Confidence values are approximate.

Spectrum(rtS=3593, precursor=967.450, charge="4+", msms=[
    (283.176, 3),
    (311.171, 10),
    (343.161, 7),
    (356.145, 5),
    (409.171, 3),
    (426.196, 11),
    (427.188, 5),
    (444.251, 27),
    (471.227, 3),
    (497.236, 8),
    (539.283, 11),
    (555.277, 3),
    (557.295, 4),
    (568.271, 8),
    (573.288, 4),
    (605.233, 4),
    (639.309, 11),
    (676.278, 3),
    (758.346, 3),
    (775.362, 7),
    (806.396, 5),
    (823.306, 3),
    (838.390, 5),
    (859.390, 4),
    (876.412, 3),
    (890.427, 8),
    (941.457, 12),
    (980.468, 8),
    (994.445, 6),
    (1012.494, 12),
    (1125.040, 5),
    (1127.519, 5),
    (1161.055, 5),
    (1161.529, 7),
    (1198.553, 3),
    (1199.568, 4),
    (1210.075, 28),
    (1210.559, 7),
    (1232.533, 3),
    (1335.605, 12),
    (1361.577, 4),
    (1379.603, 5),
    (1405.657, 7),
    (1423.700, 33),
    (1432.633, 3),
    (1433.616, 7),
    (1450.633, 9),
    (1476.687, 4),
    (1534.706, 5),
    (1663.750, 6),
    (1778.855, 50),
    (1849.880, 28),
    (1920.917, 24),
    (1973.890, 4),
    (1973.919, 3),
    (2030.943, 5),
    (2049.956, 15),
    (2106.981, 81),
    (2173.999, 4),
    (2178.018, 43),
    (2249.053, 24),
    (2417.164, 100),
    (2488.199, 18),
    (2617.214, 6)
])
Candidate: DNLTLW(diox)TSSEAEAPAAAGEAAPEEPKADAPAAEEPKAE - 90%
Elemental formula: C164H252N42O66 | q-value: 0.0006 | Measured neutral mass: 3865.771 Da | Stretches of unproven order: D1-L3, T4-L5, S8-A11, P14-A15, P22-E24, P25-K26, P30-E33, P35-E38
Fragment matches: internal-APAA = 311.171, b_3 = 343.161, internal-PEE = 356.145, b_4-H2O = 426.196, b_4-NH3 = 427.188, y_4 = 444.251, y_9++ = 471.227, internal-PAAAGE = 497.236, b_5-H2O = 539.283, y_5-H2O = 555.277, b_5 = 557.295, y_5 = 573.288, b_6-NH3 = 758.346, b_6 = 775.362, y_25+++ = 806.396, b_7-NH3 = 859.390, b_7 = 876.412, y_9 = 941.457, y_10 = 1012.494, y_23++ = 1125.040, y_11 = 1127.519, y_12 = 1198.553, b_11-H2O = 1232.533, b_12-H2O = 1361.577, b_12 = 1379.603, y_14 = 1423.700, b_13-H2O = 1432.633, b_13-NH3 = 1433.616, b_13 = 1450.633, y_17 = 1778.855, y_18 = 1849.880, y_19 = 1920.917, y_20 = 2049.956, y_21 = 2106.981, y_22 = 2178.018, y_23 = 2249.053, y_25 = 2417.164, y_26 = 2488.199, y_27 = 2617.214

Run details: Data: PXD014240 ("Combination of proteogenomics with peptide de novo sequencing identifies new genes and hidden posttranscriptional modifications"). Organism(s): Sordaria macrospora. Protein digestion was performed with trypsin.